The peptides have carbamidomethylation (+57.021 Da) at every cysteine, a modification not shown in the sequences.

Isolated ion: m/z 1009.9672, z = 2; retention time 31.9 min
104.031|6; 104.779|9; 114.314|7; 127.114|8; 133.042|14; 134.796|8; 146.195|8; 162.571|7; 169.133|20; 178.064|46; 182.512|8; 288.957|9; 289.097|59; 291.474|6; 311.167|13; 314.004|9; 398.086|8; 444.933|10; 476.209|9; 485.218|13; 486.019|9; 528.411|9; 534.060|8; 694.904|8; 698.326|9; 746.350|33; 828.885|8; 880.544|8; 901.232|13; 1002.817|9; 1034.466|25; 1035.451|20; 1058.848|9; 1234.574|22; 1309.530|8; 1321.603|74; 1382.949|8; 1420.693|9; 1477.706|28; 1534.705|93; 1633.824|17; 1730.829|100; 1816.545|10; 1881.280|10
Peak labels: y7 746.350; y9 +CQ 1034.466; y11 +TV 1234.574; y12 +S 1321.603; y13 +V 1420.693; y14 +G 1477.706; y15 +G 1534.705; y17 +PV 1730.829; b2 +CQ 289.097; b4 +PV 485.218; b7 +GGV 698.326; a1 133.042
Suggested sequence: CQPVGGVSTVCQPACGVSR
Estimated confidence: very likely, 90%
Alternatives: none
Molecular formula: C80H135N27O28S3
Calculated monoisotopic mass: 2017.9132 Da
Intensity explained: 58%
Backbone bonds with an ion: 8 of 18
From protein: Keratin-associated protein 11-1 (KRTAP11-1, Q8IUC1)
Observed mass: 2017.920 Da

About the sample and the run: Sample origin: Homo sapiens. MS/MS fragmentation: HCD.